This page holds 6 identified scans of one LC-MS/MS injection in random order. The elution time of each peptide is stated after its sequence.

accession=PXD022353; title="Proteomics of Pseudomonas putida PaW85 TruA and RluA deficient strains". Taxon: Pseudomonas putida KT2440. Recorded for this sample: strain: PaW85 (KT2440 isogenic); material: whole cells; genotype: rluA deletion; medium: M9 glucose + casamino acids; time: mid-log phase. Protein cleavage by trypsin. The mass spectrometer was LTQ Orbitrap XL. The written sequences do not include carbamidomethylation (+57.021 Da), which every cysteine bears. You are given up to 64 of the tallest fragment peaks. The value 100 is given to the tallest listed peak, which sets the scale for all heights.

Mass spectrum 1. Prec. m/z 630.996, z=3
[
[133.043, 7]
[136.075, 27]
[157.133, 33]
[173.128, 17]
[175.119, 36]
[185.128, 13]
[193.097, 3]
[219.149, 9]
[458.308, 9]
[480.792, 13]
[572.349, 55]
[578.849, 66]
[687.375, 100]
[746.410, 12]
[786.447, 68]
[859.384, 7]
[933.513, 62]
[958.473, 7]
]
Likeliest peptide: AIGDQLTCVFVDNGLLR
Probability correct: 99%
Peak assignments: 175.12 y1, 458.31 y4, 572.35 y5, 687.38 y6, 786.45 y7, 933.51 y8, 185.13 b2, 958.47 b9, 157.13 a2, 133.04 C(cam) immonium
RT: 223.5 min

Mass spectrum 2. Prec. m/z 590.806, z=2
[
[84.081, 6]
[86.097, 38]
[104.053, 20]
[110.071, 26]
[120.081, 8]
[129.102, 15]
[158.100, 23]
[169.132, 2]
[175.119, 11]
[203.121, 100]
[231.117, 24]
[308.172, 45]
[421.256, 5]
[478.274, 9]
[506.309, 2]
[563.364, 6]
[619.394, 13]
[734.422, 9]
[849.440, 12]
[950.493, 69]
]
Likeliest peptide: MVTDDLFALR
Probability correct: 99%
Peak assignments: 175.12 y1, 506.31 y4, 619.39 y5, 734.42 y6, 849.44 y7, 950.49 y8, 231.12 b2, 203.12 a2, 86.10 L/I immonium, 104.05 M immonium, 120.08 F immonium
RT: 180.1 min

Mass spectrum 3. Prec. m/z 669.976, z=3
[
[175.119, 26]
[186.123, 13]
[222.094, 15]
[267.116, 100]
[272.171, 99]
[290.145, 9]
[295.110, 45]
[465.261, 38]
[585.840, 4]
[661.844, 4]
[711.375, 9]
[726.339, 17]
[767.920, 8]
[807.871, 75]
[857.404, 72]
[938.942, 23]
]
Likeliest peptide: MYVYDEYDQRIIEDR
Probability correct: 99%
Peak assignments: 175.12 y1, 290.15 y2, 465.26 y7^2+, 726.34 y11^2+, 807.87 y12^2+, 857.40 y13^2+, 938.94 y14^2+, 295.11 b2, 267.12 a2
RT: 142.4 min

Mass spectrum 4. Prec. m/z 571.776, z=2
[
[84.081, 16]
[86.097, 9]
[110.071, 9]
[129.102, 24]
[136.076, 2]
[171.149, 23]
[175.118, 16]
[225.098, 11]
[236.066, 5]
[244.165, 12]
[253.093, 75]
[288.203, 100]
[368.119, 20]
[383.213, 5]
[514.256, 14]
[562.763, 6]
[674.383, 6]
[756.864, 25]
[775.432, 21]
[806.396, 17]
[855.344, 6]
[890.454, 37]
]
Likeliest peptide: DHDTTGLDIR
Probability correct: 99%
Peak assignments: 175.12 y1, 288.20 y2, 674.38 y6, 775.43 y7, 890.45 y8, 514.26 y9^2+, 253.09 b2, 368.12 b3, 855.34 b8, 225.10 a2, 562.76 parent-H2O^2+, 86.10 L/I immonium, 110.07 H immonium
RT: 66.7 min

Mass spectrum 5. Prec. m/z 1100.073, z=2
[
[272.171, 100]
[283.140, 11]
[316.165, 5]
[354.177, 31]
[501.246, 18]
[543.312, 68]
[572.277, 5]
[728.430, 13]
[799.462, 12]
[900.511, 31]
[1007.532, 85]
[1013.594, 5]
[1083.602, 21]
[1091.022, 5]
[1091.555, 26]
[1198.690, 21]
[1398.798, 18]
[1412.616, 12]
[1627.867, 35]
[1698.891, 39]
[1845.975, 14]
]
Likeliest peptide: ANPAFANDSLNALTAGKPEAVK
Probability correct: 99%
Peak assignments: 543.31 y5, 728.43 y7, 799.46 y8, 900.51 y9, 1013.59 y10, 1198.69 y12, 1398.80 y14, 1627.87 y16, 1698.89 y17, 1845.98 y18, 1007.53 y20^2+, 283.14 b3, 354.18 b4, 501.25 b5, 572.28 b6, 1091.56 parent-NH3^2+, 316.17 int(PAF)
RT: 141.2 min

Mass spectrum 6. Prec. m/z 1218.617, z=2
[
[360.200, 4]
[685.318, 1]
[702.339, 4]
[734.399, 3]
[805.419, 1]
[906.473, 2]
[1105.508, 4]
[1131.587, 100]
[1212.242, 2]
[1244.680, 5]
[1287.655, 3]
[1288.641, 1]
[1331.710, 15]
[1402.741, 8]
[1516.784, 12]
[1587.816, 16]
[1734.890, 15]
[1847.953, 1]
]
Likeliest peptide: TATNSNLFANASIPQTAFNLGQR
Probability correct: 99%
Peak assignments: 360.20 y3, 734.40 y6, 805.42 y7, 906.47 y8, 1131.59 y10, 1244.68 y11, 1331.71 y12, 1402.74 y13, 1516.78 y14, 1587.82 y15, 1734.89 y16, 1847.95 y17, 702.34 b7, 1105.51 b11, 685.32 b7-NH3, 1287.66 b13-H2O, 1288.64 b13-NH3
RT: 192.5 min